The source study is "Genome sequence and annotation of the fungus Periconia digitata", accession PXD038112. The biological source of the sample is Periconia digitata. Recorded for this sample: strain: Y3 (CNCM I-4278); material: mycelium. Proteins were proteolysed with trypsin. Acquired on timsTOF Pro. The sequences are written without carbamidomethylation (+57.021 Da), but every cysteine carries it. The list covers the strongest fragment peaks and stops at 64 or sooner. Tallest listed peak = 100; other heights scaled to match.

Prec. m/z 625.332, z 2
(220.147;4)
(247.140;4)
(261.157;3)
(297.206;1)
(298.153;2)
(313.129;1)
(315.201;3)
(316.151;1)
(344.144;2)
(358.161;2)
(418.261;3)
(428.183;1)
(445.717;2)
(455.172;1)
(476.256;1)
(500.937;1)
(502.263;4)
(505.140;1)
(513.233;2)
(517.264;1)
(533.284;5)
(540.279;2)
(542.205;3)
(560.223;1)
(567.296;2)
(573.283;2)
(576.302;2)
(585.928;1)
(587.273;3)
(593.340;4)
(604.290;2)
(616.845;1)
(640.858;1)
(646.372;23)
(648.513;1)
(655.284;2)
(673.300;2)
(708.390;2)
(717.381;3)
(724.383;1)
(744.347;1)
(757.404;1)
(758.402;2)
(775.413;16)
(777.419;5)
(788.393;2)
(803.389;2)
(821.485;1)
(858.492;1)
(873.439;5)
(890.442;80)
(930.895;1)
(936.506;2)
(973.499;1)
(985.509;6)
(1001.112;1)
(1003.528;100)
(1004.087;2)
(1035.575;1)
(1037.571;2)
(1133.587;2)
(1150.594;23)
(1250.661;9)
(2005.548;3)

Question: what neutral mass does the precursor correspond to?
The value is 1248.649 Da, the product of (m/z − 1.00728) and 2.

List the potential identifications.
VFLDELDSIAK
Probability: 99%

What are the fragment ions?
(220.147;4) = n/a
(247.140;4) = b2
(261.157;3) = internal FL
(297.206;1) = n/a
(298.153;2) = n/a
(313.129;1) = n/a
(315.201;3) = n/a
(316.151;1) = n/a
(344.144;2) = n/a
(358.161;2) = n/a
(418.261;3) = y4
(428.183;1) = n/a
(445.717;2) = y8^2+
(455.172;1) = n/a
(476.256;1) = n/a
(500.937;1) = n/a
(502.263;4) = y9^2+
(505.140;1) = n/a
(513.233;2) = n/a
(517.264;1) = n/a
(533.284;5) = y5
(540.279;2) = n/a
(542.205;3) = n/a
(560.223;1) = n/a
(567.296;2) = y10-NH3^2+
(573.283;2) = n/a
(576.302;2) = a5
(585.928;1) = n/a
(587.273;3) = n/a
(593.340;4) = n/a
(604.290;2) = b5
(616.845;1) = n/a
(640.858;1) = n/a
(646.372;23) = y6
(648.513;1) = n/a
(655.284;2) = n/a
(673.300;2) = n/a
(708.390;2) = n/a
(717.381;3) = b6
(724.383;1) = n/a
(744.347;1) = n/a
(757.404;1) = y7-H2O
(758.402;2) = y7-NH3
(775.413;16) = y7
(777.419;5) = n/a
(788.393;2) = n/a
(803.389;2) = n/a
(821.485;1) = n/a
(858.492;1) = n/a
(873.439;5) = n/a
(890.442;80) = y8
(930.895;1) = n/a
(936.506;2) = n/a
(973.499;1) = n/a
(985.509;6) = y9-H2O
(1001.112;1) = n/a
(1003.528;100) = y9
(1004.087;2) = n/a
(1035.575;1) = n/a
(1037.571;2) = n/a
(1133.587;2) = y10-NH3
(1150.594;23) = y10
(1250.661;9) = n/a
(2005.548;3) = n/a

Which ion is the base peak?
mz=1003.528; ion=y9; description=the last 9 residues (LDELDSIAK), charge 1+

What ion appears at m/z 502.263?
m/z 502.263 represents y9^2+, namely the last 9 residues (LDELDSIAK), charge 2+.